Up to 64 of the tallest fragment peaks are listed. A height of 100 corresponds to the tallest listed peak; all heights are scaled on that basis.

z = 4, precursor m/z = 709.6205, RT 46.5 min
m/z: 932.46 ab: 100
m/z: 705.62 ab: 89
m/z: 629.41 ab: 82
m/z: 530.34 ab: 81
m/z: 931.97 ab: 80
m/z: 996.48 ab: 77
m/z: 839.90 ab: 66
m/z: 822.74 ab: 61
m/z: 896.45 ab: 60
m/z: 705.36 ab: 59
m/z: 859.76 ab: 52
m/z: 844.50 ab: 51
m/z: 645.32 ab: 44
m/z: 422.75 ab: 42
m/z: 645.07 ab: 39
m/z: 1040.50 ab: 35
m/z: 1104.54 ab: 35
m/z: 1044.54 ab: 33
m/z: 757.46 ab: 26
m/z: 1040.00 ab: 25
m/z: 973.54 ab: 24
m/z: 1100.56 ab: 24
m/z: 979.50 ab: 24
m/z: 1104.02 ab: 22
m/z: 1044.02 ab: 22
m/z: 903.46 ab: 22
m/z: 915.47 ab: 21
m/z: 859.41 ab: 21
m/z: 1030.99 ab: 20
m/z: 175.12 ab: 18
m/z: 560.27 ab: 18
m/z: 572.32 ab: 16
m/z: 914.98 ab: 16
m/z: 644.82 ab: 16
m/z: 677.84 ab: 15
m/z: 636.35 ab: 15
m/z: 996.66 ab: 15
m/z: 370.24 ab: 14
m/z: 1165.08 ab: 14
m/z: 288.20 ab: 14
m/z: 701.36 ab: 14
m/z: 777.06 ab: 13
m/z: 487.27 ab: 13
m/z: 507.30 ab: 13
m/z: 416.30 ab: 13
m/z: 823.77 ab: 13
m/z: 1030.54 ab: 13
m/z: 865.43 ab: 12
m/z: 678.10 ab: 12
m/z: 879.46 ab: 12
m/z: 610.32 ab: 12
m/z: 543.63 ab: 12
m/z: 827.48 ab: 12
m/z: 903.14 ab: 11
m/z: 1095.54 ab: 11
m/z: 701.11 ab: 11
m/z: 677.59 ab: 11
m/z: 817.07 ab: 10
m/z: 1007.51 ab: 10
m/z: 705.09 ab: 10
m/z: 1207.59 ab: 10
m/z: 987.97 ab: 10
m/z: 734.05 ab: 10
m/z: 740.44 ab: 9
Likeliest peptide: KIQHELEEAEERADIAESQVNKLR (50%) / KLQHELEEAEERADIAESQVNKLR (50%)
Mass alone cannot separate the I and L versions.
Fragment ions (best match): 175.12 is y1, 288.20 is y2, 370.24 is b3, 416.30 is y3, 422.75 is y7 2+, 487.27 is y8 2+, 507.30 is b4, 530.34 is y4, 543.63 is y14 3+, 560.27 is b14 3+, 610.32 is y16 3+, 629.41 is y5, 636.35 is b5, 677.59 is y23 4+, 677.84 is y23 4+ isotope, 705.36 is precursor-NH3 4+, 705.62 is precursor-NH3 4+ isotope, 734.05 is y19 3+, 740.44 is y6-NH3, 757.46 is y6, 777.06 is y20 3+, 822.74 is y21 3+, 827.48 is y7-NH3, 839.90 is b14 2+, 844.50 is y7, 865.43 is y22 3+, 879.46 is y15 2+, 896.45 is b15 2+, 903.14 is y23 3+, 914.98 is y16 2+, 931.97 is b16 2+, 973.54 is y8, 979.50 is y17 2+, 987.97 is b17-NH3 2+, 996.48 is b17 2+, 1007.51 is b8, 1030.99 is b18-H2O 2+, 1040.00 is b18 2+, 1040.50 is b18 2+ isotope, 1044.02 is y18 2+, 1095.54 is b19-NH3 2+, 1100.56 is y19 2+, 1104.02 is b19 2+, 1165.08 is y20 2+, 1207.59 is b10

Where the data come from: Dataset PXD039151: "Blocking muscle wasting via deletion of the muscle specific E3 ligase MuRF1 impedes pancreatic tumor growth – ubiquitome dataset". The material is from Mus musculus. For digestion, trypsin was used. MS2 spectra: HCD, acquired on Orbitrap Fusion Lumos.